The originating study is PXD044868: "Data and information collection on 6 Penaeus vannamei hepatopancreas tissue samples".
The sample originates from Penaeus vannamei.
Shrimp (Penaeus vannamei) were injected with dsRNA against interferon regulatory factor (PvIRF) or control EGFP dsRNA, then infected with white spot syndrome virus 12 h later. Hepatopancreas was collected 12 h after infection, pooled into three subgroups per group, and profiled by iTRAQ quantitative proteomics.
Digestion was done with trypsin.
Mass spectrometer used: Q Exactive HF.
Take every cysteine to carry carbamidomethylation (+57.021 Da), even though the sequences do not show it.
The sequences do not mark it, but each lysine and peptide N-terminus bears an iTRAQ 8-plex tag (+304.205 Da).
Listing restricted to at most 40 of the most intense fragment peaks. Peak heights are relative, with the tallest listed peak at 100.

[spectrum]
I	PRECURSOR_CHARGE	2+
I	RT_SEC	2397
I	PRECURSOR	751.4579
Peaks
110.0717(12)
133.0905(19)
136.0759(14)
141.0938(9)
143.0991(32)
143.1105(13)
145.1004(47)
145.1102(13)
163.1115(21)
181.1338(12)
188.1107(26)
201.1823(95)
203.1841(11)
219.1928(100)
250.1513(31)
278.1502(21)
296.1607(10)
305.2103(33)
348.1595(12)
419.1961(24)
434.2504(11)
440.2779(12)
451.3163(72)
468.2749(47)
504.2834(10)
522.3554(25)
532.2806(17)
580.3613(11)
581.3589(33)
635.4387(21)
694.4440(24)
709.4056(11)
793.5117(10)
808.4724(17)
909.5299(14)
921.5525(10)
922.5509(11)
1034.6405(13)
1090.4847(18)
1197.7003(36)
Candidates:
#1 YLIVEEK, 99%
Molecular formula: C56[13C]14H116N14[15N]2O19; Calculated mass: 1500.9013 Da; Intensity explained: 32%; Bond coverage: 6 of 6; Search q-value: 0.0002; Observed mass: 1500.901 Da; Order taken from the database: none
Labelled peaks: y_1 = 451.3163 | y_2 = 580.3613 | y_3 = 709.4056 | y_4 = 808.4724 | y_5 = 921.5525 | y_6 = 1034.6405 | b_1 = 468.2749 | b_2 = 581.3589 | b_3 = 694.4440 | b_4 = 793.5117 | b_5 = 922.5509 | a_1 = 440.2779 | imm(Y) = 136.0759 | whole tag = 305.2103